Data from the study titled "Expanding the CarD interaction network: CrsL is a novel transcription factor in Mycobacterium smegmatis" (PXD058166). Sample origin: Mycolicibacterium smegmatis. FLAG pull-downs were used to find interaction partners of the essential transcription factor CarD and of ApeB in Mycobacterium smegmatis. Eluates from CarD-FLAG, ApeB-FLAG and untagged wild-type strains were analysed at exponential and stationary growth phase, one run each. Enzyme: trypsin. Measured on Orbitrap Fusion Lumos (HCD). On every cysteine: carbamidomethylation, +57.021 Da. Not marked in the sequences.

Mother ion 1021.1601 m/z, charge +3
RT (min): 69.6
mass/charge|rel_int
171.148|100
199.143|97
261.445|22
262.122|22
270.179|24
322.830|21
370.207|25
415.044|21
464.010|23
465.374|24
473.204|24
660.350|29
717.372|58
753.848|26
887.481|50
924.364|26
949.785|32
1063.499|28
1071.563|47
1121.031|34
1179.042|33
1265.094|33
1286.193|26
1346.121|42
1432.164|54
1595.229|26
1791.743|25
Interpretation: VVATYATDADECRMFLSMLGIGPSKTEV
Probability: 0.90
Formula: C132H213N33O44S3; Intensity explained: 53%; Bonds covered: 7 of 27; From protein: Uncharacterized protein (MSMEI_5730, I7GFU6); Position in protein: 27-54; Observed mass: 3060.458 Da; Residues the ladder does not order: Y5-D8, A9-L19, G20-I21, P23-V28
Matched peaks: 660.35 y6, 717.37 y7, 887.48 y9, 1121.03 y20++, 1346.12 y24++, 1432.16 y26++, 199.14 b2, 270.18 b3, 171.15 a2, 370.21 internal GPSK